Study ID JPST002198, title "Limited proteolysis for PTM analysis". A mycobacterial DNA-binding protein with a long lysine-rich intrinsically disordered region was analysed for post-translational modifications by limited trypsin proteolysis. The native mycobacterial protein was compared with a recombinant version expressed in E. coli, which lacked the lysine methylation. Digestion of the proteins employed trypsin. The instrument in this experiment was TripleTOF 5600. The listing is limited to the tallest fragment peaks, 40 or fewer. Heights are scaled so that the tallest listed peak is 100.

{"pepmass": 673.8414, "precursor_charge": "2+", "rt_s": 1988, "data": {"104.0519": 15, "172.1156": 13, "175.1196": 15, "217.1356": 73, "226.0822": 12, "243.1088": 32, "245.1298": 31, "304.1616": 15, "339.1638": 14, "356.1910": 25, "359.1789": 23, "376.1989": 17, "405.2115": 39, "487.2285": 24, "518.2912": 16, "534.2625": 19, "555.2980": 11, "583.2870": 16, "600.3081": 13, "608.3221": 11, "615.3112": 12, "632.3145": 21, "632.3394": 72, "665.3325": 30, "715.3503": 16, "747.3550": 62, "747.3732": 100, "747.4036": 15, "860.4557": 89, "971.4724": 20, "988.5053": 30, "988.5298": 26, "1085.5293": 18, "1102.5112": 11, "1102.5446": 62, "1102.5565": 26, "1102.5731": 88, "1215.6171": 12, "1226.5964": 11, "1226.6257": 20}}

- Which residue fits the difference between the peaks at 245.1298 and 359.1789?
  The match is asparagine (N): gap 114.0491, residue mass 114.0429.

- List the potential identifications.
  MLNQLDNLTER (confidence 99%)

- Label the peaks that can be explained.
  imm. M at 104.0519, y1 at 175.1196, a2 at 217.1356, internal-NQ at 243.1088, b2 at 245.1298, y2 at 304.1616, internal-LNQ at 356.1910, b3 at 359.1789, y3 at 405.2115, b4 at 487.2285, y4 at 518.2912, b5-NH3 at 583.2870, b5 at 600.3081, y10(2+) at 608.3221, y5-NH3 at 615.3112, y5 at 632.3394, precursor-NH3(2+) at 665.3325, b6 at 715.3503, y6 at 747.3550, y7 at 860.4557, y8-NH3 at 971.4724, y8 at 988.5053, y9-NH3 at 1085.5293, y9 at 1102.5446, y10 at 1215.6171

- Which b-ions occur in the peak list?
  b2, b3, b4, b5 and b6.

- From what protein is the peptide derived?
  Regulator of sigma D (rsd, P0AFX5, Escherichia coli), residues 1 to 11.